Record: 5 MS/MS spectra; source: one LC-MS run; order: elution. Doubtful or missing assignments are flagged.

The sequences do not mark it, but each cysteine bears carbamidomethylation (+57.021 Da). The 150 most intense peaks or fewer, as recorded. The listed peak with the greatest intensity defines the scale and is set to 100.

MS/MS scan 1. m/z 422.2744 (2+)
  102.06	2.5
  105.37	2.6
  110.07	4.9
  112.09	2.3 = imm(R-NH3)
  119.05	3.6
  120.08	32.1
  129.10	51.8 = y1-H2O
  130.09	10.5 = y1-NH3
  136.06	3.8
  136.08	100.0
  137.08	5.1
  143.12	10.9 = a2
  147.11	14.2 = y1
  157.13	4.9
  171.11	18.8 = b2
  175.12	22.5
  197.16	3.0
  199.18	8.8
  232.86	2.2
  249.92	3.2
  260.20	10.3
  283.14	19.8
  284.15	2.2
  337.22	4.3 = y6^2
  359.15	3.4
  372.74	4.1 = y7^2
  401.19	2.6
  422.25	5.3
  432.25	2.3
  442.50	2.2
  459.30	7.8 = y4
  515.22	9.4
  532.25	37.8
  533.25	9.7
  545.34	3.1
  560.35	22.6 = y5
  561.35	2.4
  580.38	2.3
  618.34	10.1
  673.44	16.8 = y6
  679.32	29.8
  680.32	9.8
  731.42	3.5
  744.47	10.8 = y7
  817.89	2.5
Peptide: VALTGVRK
How sure: strong, 90%
Lower-ranked matches: none found

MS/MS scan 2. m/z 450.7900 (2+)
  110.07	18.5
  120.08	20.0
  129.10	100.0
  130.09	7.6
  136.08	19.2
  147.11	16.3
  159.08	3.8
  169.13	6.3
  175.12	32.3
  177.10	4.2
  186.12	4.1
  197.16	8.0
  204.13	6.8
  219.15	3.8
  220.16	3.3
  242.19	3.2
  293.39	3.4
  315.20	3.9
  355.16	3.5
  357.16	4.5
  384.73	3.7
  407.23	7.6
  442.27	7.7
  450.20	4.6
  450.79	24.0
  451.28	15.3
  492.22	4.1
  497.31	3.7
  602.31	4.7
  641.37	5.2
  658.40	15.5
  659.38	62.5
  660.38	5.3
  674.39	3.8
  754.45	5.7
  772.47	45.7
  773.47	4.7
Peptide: no peptide assigned

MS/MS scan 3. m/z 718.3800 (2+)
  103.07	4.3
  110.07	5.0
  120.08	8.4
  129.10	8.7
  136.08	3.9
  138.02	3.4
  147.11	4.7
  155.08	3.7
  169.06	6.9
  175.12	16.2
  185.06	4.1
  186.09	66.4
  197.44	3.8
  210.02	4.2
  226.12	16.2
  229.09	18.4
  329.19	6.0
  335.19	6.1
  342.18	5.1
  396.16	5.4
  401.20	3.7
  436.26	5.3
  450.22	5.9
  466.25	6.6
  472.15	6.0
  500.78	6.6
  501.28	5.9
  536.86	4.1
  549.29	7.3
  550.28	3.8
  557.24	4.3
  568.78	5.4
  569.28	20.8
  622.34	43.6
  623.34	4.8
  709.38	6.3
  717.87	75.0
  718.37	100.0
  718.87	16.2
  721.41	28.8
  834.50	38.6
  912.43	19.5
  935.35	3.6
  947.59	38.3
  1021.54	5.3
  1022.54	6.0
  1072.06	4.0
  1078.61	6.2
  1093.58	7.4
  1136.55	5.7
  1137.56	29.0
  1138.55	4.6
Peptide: unidentified

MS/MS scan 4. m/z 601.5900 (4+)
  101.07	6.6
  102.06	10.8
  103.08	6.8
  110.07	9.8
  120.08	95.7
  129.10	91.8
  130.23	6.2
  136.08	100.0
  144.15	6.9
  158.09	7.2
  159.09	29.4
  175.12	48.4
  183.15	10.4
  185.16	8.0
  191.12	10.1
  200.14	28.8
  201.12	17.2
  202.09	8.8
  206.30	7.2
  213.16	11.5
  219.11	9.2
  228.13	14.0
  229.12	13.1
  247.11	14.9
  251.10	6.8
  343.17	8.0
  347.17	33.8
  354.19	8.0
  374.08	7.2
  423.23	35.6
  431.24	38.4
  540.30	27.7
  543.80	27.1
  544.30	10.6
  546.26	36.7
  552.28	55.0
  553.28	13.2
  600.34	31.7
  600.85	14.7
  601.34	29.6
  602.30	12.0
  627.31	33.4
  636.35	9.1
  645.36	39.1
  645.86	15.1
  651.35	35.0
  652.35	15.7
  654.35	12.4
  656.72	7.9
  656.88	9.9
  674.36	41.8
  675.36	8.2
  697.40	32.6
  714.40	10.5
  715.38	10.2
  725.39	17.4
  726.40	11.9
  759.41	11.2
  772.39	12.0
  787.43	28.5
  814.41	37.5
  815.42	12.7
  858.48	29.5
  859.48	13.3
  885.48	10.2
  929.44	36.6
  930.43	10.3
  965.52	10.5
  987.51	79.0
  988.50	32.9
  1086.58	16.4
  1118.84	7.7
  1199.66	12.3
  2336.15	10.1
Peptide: unknown
Some peaks fit a peptide that may have been co-isolated: GRELPTAFDYVEFTR [z=3] - 175.12 (y1) | 343.17 (b3) | 423.23 (y3) | 552.28 (y4) | 651.35 (y5) | 725.39 (b7) | 814.41 (y6) | 929.44 (y7)

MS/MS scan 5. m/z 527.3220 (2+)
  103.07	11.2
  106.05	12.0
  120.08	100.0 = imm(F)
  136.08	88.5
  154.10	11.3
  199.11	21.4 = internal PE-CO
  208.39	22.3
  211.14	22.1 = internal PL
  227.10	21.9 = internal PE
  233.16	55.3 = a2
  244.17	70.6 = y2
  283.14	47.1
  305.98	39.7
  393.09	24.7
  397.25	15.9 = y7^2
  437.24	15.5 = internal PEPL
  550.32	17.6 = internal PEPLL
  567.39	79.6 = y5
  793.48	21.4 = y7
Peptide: LFPEPLLPK
How sure: moderate, 65%
Lower-ranked matches: something unlisted [very weak, 35%]

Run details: The specimen is from Homo sapiens. Biopsies homogenised in RIPA with inhibitors; pools of five per outcome separated by SDS-PAGE, lanes cut into horizontal slices, in-gel reduction, alkylation and trypsin digestion; nano-UHPLC-MS/MS on Q Exactive HF, label-free. Enzymatic digestion was performed using trypsin. Acquisition instrument: Q Exactive HF.